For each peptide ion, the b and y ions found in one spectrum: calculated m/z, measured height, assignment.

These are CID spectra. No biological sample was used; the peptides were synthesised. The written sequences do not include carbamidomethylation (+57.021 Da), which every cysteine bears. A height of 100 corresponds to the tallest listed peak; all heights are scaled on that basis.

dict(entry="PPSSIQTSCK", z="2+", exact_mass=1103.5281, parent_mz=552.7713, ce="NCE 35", m_z=[195.113, 282.145, 307.143, 312.145, 368.687, 369.177, 394.175, 412.203, 455.719, 482.261, 495.223, 504.245, 610.320, 623.282, 711.367, 736.366, 798.399, 823.398, 910.430, 958.430, 1007.483], y=[3, 3, 6, 1, 1, 4, 6, 1, 2, 5, 18, 100, 5, 7, 6, 8, 6, 5, 16, 11, 20], assignment=["b2", "b3", "y2", "y5^2+", "y6^2+", "b4", "y3", "y7^2+", "y8^2+", "b5", "y4", "y9^2+", "b6", "y5", "b7", "y6", "b8", "y7", "y8", "b9", "y9"])

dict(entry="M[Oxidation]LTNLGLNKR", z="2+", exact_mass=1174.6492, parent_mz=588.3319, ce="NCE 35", m_z=[175.119, 261.127, 294.185, 303.214, 350.727, 362.174, 407.748, 417.257, 458.272, 476.217, 501.276, 514.814, 530.341, 587.362, 646.323, 700.446, 759.407, 814.489, 873.450, 915.537, 1001.545, 1028.621], y=[14, 35, 2, 8, 2, 14, 7, 26, 74, 15, 2, 12, 41, 1, 5, 43, 4, 66, 4, 100, 13, 29], assignment=["y1", "b2", "y5^2+", "y2", "y6^2+", "b3", "y7^2+", "y3", "y8^2+", "b4", "b9^2+", "y9^2+", "y4", "y5", "b6", "y6", "b7", "y7", "b8", "y8", "b9", "y9"])

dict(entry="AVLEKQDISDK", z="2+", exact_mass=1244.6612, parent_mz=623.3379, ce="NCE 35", m_z=[262.140, 271.171, 284.197, 289.145, 335.200, 349.172, 353.174, 413.239, 417.222, 462.256, 481.743, 538.285, 541.334, 577.283, 587.819, 669.393, 705.341, 784.420, 833.436, 897.504, 962.479, 984.536, 1075.563, 1099.563, 1174.631], y=[6, 1, 6, 1, 1, 16, 1, 8, 9, 39, 7, 100, 3, 12, 12, 6, 25, 31, 35, 11, 25, 3, 22, 11, 1], assignment=["y2", "b5^2+", "b3", "y5^2+", "b6^2+", "y3", "y6^2+", "b4", "y7^2+", "y4", "y8^2+", "y9^2+", "b5", "y5", "y10^2+", "b6", "y6", "b7", "y7", "b8", "y8", "b9", "y9", "b10", "y10"])

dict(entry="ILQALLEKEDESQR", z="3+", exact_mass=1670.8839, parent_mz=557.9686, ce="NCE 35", m_z=[175.119, 195.608, 227.175, 260.130, 303.178, 317.643, 355.234, 382.164, 390.210, 426.271, 446.212, 455.292, 510.733, 519.252, 519.813, 539.355, 567.275, 577.327, 623.817, 634.279, 641.848, 652.439, 659.336, 685.364, 723.365, 749.393, 763.322, 779.907, 781.482, 891.417, 909.577, 1020.459, 1038.619, 1133.543, 1153.646], y=[1, 1, 9, 1, 1, 1, 5, 1, 4, 2, 4, 1, 8, 4, 4, 6, 10, 3, 11, 4, 3, 3, 28, 1, 100, 1, 3, 13, 2, 1, 1, 1, 1, 1, 1], assignment=["y1", "y3^2+", "b2", "y4^2+", "y2", "y5^2+", "b3", "y6^2+", "y3", "b4", "y7^2+", "b8^2+", "y8^2+", "y4", "b9^2+", "b5", "y9^2+", "b10^2+", "y10^2+", "y5", "b11^2+", "b6", "y11^2+", "b12^2+", "y12^2+", "b13^2+", "y6", "y13^2+", "b7", "y7", "b8", "y8", "b9", "y9", "b10"])

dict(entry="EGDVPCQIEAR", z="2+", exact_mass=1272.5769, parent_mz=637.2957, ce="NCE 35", m_z=[187.071, 246.156, 302.098, 375.199, 388.690, 401.167, 437.216, 486.750, 488.283, 498.219, 544.264, 616.341, 658.250, 776.372, 786.309, 873.425, 899.393, 972.493, 1028.435, 1087.520, 1099.472, 1144.542], y=[1, 3, 7, 6, 1, 9, 59, 5, 5, 1, 1, 4, 1, 4, 1, 100, 2, 2, 2, 1, 1, 1], assignment=["b2", "y2", "b3", "y3", "y6^2+", "b4", "y7^2+", "y8^2+", "y4", "b5", "y9^2+", "y5", "b6", "y6", "b7", "y7", "b8", "y8", "b9", "y9", "b10", "y10"])

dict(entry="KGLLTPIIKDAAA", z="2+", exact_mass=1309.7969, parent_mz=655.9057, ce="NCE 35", m_z=[186.124, 232.129, 299.208, 347.156, 351.213, 362.242, 412.292, 418.784, 450.263, 475.251, 513.340, 540.345, 563.348, 575.863, 588.335, 610.392, 611.382, 701.419, 723.476, 798.472, 836.560, 899.520, 964.655, 1012.604, 1079.682, 1125.688, 1150.719, 1182.709, 1221.757], y=[1, 1, 5, 1, 2, 1, 17, 2, 5, 16, 36, 29, 3, 39, 22, 51, 100, 2, 15, 55, 41, 19, 17, 7, 4, 7, 2, 17, 1], assignment=["b2", "y3", "b3", "y4", "y7^2+", "b7^2+", "b4", "b8^2+", "y9^2+", "y5", "b5", "b10^2+", "y11^2+", "b11^2+", "y6", "b6", "b12^2+", "y7", "b7", "y8", "b8", "y9", "b9", "y10", "b10", "y11", "b11", "y12", "b12"])

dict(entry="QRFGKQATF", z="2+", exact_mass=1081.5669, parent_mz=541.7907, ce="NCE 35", m_z=[166.086, 245.132, 267.134, 285.167, 297.666, 309.180, 326.177, 338.171, 373.209, 399.711, 408.727, 432.235, 466.230, 489.257, 594.325, 617.352, 651.346, 745.410, 798.414, 816.448, 917.495, 954.516], y=[21, 1, 60, 35, 1, 10, 1, 9, 23, 39, 38, 30, 16, 61, 5, 100, 8, 60, 33, 68, 3, 1], assignment=["y1", "b4^2+", "y2", "b2", "y5^2+", "b5^2+", "y6^2+", "y3", "b6^2+", "y7^2+", "b7^2+", "b3", "y4", "b4", "y5", "b5", "y6", "b6", "y7", "b7", "b8", "y8"])

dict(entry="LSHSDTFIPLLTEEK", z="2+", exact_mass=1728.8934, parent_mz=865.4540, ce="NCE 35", m_z=[276.155, 338.182, 394.682, 405.198, 415.237, 425.214, 451.224, 506.246, 540.241, 545.313, 556.293, 612.835, 619.330, 641.289, 653.350, 663.359, 696.866, 732.414, 765.396, 788.357, 792.401, 808.912, 829.467, 901.441, 942.551, 998.494, 1089.619, 1111.578, 1190.667, 1224.662, 1305.694, 1325.710, 1392.726, 1454.753, 1529.785, 1583.795, 1616.817], y=[3, 4, 1, 2, 1, 4, 1, 10, 7, 1, 1, 1, 7, 6, 1, 1, 1, 2, 88, 20, 1, 13, 100, 56, 25, 2, 20, 6, 21, 11, 19, 2, 30, 3, 1, 2, 1], assignment=["y2", "b3", "b7^2+", "y3", "y7^2+", "b4", "b8^2+", "y4", "b5", "y9^2+", "b10^2+", "b11^2+", "y5", "b6", "y11^2+", "b12^2+", "y12^2+", "y6", "y13^2+", "b7", "b14^2+", "y14^2+", "y7", "b8", "y8", "b9", "y9", "b10", "y10", "b11", "y11", "b12", "y12", "b13", "y13", "b14", "y14"])

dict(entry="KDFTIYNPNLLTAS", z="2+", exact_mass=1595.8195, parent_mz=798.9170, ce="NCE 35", m_z=[244.129, 278.135, 391.198, 391.219, 490.248, 492.245, 504.303, 547.269, 603.811, 605.329, 618.346, 660.353, 710.877, 715.398, 746.396, 768.393, 829.441, 882.436, 979.488, 992.505, 1093.531, 1105.589, 1206.615, 1206.636, 1319.699, 1353.705, 1420.747, 1468.732, 1491.784], y=[1, 7, 10, 10, 1, 7, 3, 2, 10, 49, 2, 14, 41, 100, 74, 76, 43, 97, 2, 40, 7, 10, 39, 39, 64, 1, 7, 3, 1], assignment=["b2", "y3", "b3", "y4", "b8^2+", "b4", "y5", "b9^2+", "b10^2+", "b5", "y6", "b11^2+", "b12^2+", "y7", "b13^2+", "b6", "y8", "b7", "b8", "y9", "b9", "y10", "b10", "y11", "b11", "y12", "b12", "y13", "b13"])

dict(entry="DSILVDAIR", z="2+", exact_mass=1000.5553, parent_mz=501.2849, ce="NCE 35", m_z=[175.119, 203.066, 287.171, 288.203, 316.150, 343.713, 359.240, 400.255, 429.234, 443.771, 474.267, 528.303, 573.336, 643.330, 686.420, 714.367, 799.504, 827.451], y=[9, 5, 1, 14, 34, 2, 7, 33, 54, 2, 69, 32, 92, 4, 100, 7, 10, 9], assignment=["y1", "b2", "y5^2+", "y2", "b3", "y6^2+", "y3", "y7^2+", "b4", "y8^2+", "y4", "b5", "y5", "b6", "y6", "b7", "y7", "b8"])

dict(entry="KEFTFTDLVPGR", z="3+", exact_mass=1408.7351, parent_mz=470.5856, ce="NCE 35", m_z=[165.100, 175.119, 203.110, 214.634, 232.140, 258.145, 271.176, 327.168, 328.690, 329.193, 377.692, 379.214, 405.213, 428.262, 435.206, 491.748, 503.272, 506.261, 541.282, 541.346, 589.808, 618.319, 641.327, 653.329, 656.373, 754.377, 757.420, 869.404, 904.489, 982.488, 1081.556, 1178.609], y=[4, 1, 1, 2, 1, 1, 1, 1, 3, 71, 3, 3, 1, 16, 4, 14, 1, 2, 100, 100, 1, 1, 1, 3, 3, 2, 1, 4, 1, 6, 2, 1], assignment=["y3^2+", "y1", "b3^2+", "y4^2+", "y2", "b2", "y5^2+", "b5^2+", "y6^2+", "y3", "b6^2+", "y7^2+", "b3", "y4", "b7^2+", "b8^2+", "y9^2+", "b4", "b9^2+", "y5", "b10^2+", "b11^2+", "y11^2+", "b5", "y6", "b6", "y7", "b7", "y8", "b8", "b9", "b10"])

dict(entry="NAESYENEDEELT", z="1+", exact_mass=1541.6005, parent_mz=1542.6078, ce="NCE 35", m_z=[491.235, 565.225, 606.262, 694.268, 735.304, 808.311, 849.347, 937.353, 978.390, 1052.380, 1141.453, 1181.423, 1228.485, 1310.465, 1357.528, 1423.550, 1428.565], y=[1, 1, 1, 3, 1, 3, 8, 13, 8, 14, 4, 19, 5, 56, 4, 100, 2], assignment=["y4", "b5", "y5", "b6", "y6", "b7", "y7", "b8", "y8", "b9", "y9", "b10", "y10", "b11", "y11", "b12", "y12"])